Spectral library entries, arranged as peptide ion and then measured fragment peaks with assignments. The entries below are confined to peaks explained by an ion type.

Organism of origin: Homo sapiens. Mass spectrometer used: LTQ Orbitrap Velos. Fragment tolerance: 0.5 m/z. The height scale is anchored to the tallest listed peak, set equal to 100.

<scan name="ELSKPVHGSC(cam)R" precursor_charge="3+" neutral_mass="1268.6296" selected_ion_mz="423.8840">
<mz>418.1 407.2</mz>
<I>100 32</I>
<ann>"p-H2O^3" "y7^2"</ann>
</scan>
P(correct): 95%